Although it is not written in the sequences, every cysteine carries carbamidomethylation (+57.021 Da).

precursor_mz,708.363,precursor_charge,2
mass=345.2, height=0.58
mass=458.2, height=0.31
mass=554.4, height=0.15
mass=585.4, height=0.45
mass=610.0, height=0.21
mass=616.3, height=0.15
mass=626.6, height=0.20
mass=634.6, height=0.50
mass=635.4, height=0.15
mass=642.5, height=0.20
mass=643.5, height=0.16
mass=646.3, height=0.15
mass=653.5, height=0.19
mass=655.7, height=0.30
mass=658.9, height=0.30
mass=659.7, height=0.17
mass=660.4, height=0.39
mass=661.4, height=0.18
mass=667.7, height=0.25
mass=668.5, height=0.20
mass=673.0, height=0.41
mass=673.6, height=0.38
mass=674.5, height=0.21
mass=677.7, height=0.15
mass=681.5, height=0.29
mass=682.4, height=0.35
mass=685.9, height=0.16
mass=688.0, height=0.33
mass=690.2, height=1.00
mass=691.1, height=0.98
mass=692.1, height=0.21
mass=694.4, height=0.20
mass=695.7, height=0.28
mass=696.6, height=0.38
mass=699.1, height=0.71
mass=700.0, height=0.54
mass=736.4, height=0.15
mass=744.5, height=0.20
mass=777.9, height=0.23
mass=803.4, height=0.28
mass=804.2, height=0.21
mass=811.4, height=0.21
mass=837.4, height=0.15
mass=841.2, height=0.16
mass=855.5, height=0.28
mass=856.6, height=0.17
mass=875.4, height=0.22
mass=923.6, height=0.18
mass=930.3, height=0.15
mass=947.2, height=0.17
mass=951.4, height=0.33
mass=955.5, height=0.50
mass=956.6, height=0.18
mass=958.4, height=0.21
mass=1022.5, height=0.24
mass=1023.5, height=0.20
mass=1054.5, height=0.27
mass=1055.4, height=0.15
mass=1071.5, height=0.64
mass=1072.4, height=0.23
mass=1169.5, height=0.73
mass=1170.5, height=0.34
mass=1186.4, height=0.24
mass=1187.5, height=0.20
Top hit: VFFANDTYLPTK 99%
Mods: none
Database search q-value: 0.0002
Fragment matches:
| m/z | ion |
|---|---|
| 345.2 | y3 |
| 458.2 | y4 |
| 585.4 | y10++ |
| 658.9 | y11++ |
| 694.4 | b6 |
| 699.1 | precursor-H2O++ |
| 837.4 | y7 |
| 951.4 | y8 |
| 958.4 | b8 |
| 1022.5 | y9 |
| 1054.5 | b9-NH3 |
| 1055.4 | b9-NH3 13C |
| 1071.5 | b9 |
| 1072.4 | b9 13C |
| 1169.5 | y10 |
| 1170.5 | y10 13C |

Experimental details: Protein digestion was performed with trypsin. For these spectra the fragmentation method was CID. Expect fragment mass errors of up to 0.5 m/z.